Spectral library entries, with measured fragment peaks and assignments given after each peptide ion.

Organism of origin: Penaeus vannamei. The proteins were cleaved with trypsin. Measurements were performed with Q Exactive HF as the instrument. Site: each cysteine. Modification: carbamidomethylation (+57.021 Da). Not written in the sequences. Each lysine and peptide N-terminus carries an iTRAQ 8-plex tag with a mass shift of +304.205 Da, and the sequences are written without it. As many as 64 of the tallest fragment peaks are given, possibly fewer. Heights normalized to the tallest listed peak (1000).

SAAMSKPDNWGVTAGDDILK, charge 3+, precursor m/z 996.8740
110.072|122;
136.076|91;
139.087|122;
141.093|289;
143.099|196;
143.110|77;
145.100|244;
145.110|98;
147.111|185;
149.116|118;
157.097|77;
159.104|115;
163.111|130;
175.119|98;
188.109|119;
201.183|651;
203.184|230;
205.190|104;
219.194|538;
221.194|247;
223.200|101;
253.079|107;
303.191|737;
305.208|339;
323.217|198;
388.280|430;
390.296|83;
392.243|147 b1;
404.275|382;
416.275|1000;
418.291|582;
451.315|594 y1;
463.280|108 b2;
466.173|95;
534.316|145 b3;
535.315|188;
564.400|147 y2;
592.846|160 b6^2+;
625.866|71;
633.288|81;
638.870|87;
665.355|95 b4;
677.486|106 y3;
698.888|191 b8^2+;
730.914|203 y11-H2O^2+;
731.904|186;
765.472|219;
792.516|80 y4;
877.465|108 b11^2+;
880.500|265;
926.998|115 b12^2+;
938.551|398;
964.559|114 y6;
966.510|77;
975.615|145;
1035.595|81 y7;
1136.648|113 y8;
1156.596|133;
1157.075|76;
1276.740|111;
1342.700|97;
1458.772|114;
1460.821|592 y11-H2O;
1573.903|185
Estimated probability: 99%

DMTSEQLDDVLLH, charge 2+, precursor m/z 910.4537
110.072|341 immonium H;
136.076|16;
139.087|18;
141.093|47;
143.082|32;
143.101|44;
143.111|18;
145.099|74;
145.110|20;
147.110|38;
156.077|1000 y1;
157.097|17;
159.104|21;
161.111|16;
163.111|33;
175.119|21;
201.182|139;
203.184|60;
205.191|18;
219.193|96;
221.194|43;
229.118|17 LD internal;
251.150|61 y2-H2O;
253.079|31;
269.161|261 y2;
272.124|28;
305.209|58;
322.238|18;
323.220|18;
344.145|64 LDD internal;
382.246|55 y3;
387.273|18;
418.292|56;
420.238|292 b1;
425.697|42;
443.215|30 LDDV internal;
451.315|62;
472.203|31 QLDD internal;
481.313|23 y4;
498.730|29;
551.279|76 b2;
555.277|33;
596.343|16 y5;
608.310|17;
634.317|24 b3-H2O;
635.333|20;
652.326|98 b3;
670.293|16;
721.336|26;
739.358|52 b4;
767.389|17;
850.408|20;
868.401|107 b5;
968.469|18 a6;
996.459|185 b6;
1109.547|40 b7;
1111.619|16;
1224.569|50 b8;
1322.579|23 b9-NH3;
1339.601|198 b9;
1410.689|16;
1438.665|84 b10;
1514.866|21;
1551.746|46 b11
Estimated probability: 99%

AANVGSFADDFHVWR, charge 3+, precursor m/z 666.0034
110.071|259 immonium H;
139.086|46;
141.093|45;
147.109|56;
149.117|64;
153.107|30;
157.097|33 VG internal;
175.119|174 y1;
186.088|63 AN internal;
186.123|27;
191.117|36;
203.183|38;
205.190|39;
207.112|90 SF-CO internal;
209.139|31 HV-CO internal;
221.193|44;
223.201|30;
226.117|28;
235.106|55 SF internal;
237.134|39 HV internal;
274.118|36;
281.164|74;
285.134|39 FH internal;
299.166|138 y4^2+;
305.204|50;
308.188|63;
316.701|26;
330.698|144;
359.209|95;
361.197|233 y2;
372.700|79 y5^2+;
376.242|386;
400.161|28 DFH internal;
430.213|39 y6^2+;
447.280|304 b2;
453.255|33;
460.266|234 y3;
487.727|39 y7^2+;
515.186|42 DDFH internal;
523.244|64 y8^2+;
533.330|52 a3;
560.328|60;
561.323|1000 b3;
586.229|39;
596.779|28 y9^2+;
597.328|180 y4;
614.255|41;
632.397|46;
660.393|152 b4;
685.294|39;
717.413|181 b5;
744.393|310 y5;
776.448|33;
786.434|242 b6-H2O;
804.447|186 b6;
859.420|231 y6;
974.448|261 y7;
1045.484|280 y8;
1192.550|117 y9;
1252.601|47 b10;
1279.585|102 y10;
1318.598|36 y11-H2O;
1336.603|149 y11;
1399.666|38 b11
Estimated probability: 99%

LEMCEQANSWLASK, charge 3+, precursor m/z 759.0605
101.072|57 immonium Q;
102.055|61 immonium E;
110.071|72;
130.065|200;
132.081|71;
133.043|54 immonium C(cam);
136.075|78;
143.101|146;
143.110|53;
145.099|211;
145.110|74;
147.109|49;
159.091|1000 immonium W;
163.111|77;
175.118|69;
201.182|407;
202.082|100 NS internal;
203.183|51;
219.192|427;
221.194|57;
253.080|50;
272.175|78;
274.118|81 SW internal;
290.079|47 CE internal;
303.174|54;
305.209|222 tag ion;
323.170|99;
374.200|49;
404.278|535;
418.140|66 CEQ internal;
418.294|299 b1;
420.269|63;
436.252|92;
451.315|435 y1;
507.291|130;
538.347|515 y2;
547.336|304 b2;
565.357|71;
583.778|102;
609.385|761 y3;
675.302|56;
675.805|60;
676.424|70;
677.415|57;
678.377|249 b3;
684.314|148;
693.392|56;
722.468|395 y4;
723.483|90;
726.444|117;
747.389|49;
822.447|47;
838.405|124 b4;
908.545|78 y5;
910.563|78;
967.449|181 b5;
995.574|53 y6;
1065.552|73;
1067.518|49 a6;
1095.505|215 b6;
1166.545|135 b7;
1280.588|98 b8;
1349.608|135 b9-H2O;
1367.621|101 b9
Estimated probability: 99%

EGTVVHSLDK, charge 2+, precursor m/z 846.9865
110.071|250 immonium H;
139.086|150;
141.093|495;
143.101|92;
145.099|151;
147.110|572;
149.116|168;
157.097|107;
159.103|212;
160.088|72;
163.111|83;
175.120|92;
201.182|351;
203.183|1000;
205.190|284;
219.192|295;
221.194|776;
223.200|183;
253.079|87;
272.171|93;
300.119|85;
305.206|283;
323.217|206;
376.243|235;
406.252|76 a1;
433.262|137;
434.250|539 b1;
450.311|78;
451.312|879 y1;
453.209|68 HSLD internal;
491.269|143 b2;
566.339|147 y2;
574.308|102 b3-H2O;
592.321|257 b3;
621.832|118 b9^2+;
663.394|96 a4;
673.379|103 b4-H2O;
679.427|84 y3;
683.325|72;
691.384|383 b4;
736.892|135;
745.910|109;
746.400|229;
766.459|272 y4;
790.455|516 b5;
837.980|167 parent-H2O^2+;
838.494|90;
865.509|71;
899.518|77 a6;
903.515|310 y5;
927.516|194 b6;
974.607|105;
1002.580|151 y6;
1014.552|76 b7;
1045.508|71;
1046.504|90;
1168.575|72;
1242.659|327 b9;
1259.708|215 y9;
1370.747|120;
1388.762|508;
1472.772|156;
1528.849|123;
1546.861|103
Estimated probability: 99%